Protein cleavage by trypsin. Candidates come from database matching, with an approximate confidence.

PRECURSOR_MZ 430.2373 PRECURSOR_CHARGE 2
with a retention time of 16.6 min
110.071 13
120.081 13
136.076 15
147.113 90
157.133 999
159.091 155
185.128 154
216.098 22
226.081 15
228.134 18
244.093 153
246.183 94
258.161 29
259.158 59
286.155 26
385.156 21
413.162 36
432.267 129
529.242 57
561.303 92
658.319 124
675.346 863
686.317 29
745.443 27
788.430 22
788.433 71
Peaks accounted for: y(1) (147.11) | a(2) (157.13) | imm. W (159.09) | b(2) (185.13) | NE-CO internal (216.10) | NE-H2O internal (226.08) | IN internal (228.13) | NE internal (244.09) | y(2) (246.18) | WV-CO internal (258.16) | WV internal (286.16) | NEWV internal (529.24) | y(4) (561.30) | y(5)-NH3 (658.32) | y(5) (675.35) | y(6) (788.43)
Sequences that fit:
  AINEWVK - 99%
Modifications: none; Chemical formula: C40H62N10O11; Theoretical neutral mass: 858.4600 Da; Cleavages seen: 5 of 6; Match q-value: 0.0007; Measured neutral mass: 858.460 Da